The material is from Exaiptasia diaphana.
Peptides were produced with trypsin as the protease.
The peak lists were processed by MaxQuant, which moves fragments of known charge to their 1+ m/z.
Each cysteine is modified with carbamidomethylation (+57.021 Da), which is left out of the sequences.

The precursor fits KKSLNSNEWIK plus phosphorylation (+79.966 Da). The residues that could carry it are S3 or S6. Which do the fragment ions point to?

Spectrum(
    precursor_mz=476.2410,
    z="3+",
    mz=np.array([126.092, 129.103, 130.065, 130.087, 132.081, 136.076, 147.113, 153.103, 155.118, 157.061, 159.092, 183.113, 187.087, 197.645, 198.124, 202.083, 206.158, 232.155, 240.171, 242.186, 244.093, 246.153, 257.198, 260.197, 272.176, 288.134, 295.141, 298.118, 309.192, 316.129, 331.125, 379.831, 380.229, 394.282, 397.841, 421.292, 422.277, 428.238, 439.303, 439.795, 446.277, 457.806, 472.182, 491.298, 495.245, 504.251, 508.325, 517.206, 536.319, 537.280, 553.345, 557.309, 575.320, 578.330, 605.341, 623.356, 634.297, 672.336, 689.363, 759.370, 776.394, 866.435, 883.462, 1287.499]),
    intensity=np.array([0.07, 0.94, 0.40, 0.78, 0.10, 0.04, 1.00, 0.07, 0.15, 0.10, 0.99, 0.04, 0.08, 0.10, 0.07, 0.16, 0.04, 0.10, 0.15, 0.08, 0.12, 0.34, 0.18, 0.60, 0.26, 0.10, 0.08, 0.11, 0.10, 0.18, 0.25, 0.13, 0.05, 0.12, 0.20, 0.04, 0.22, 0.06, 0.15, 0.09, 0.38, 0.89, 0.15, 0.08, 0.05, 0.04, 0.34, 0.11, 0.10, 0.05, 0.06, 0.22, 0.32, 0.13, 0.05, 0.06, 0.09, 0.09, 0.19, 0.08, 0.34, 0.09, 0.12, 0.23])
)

On the basis of b4 at 537.280 and y6 at 776.394, the site that fits is S3, not S6. The modification is placed on S3, which gives KKS(ph)LNSNEWIK.

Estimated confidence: high, 99%
Annotated peaks: 129.103 (b2^2); 130.087 (y1-NH3); 147.113 (y1); 159.092 (Imm-W); 202.083 (internal NS); 240.171 (b2-NH3); 242.186 (y2-H2O); 244.093 (internal NE); 257.198 (b2); 260.197 (y2); 288.134 (internal EW-CO); 298.118 (internal EW-H2O); 316.129 (internal EW); 331.125 (internal SNE); 439.303 (b4-H3PO4); 446.277 (y3); 517.206 (internal SNEW); 537.280 (b4); 553.345 (b5-H3PO4); 557.309 (y4-H2O); 575.320 (y4); 634.297 (b5-NH3); 672.336 (y5-NH3); 689.363 (y5); 759.370 (y6-NH3); 776.394 (y6); 883.462 (b8-H3PO4)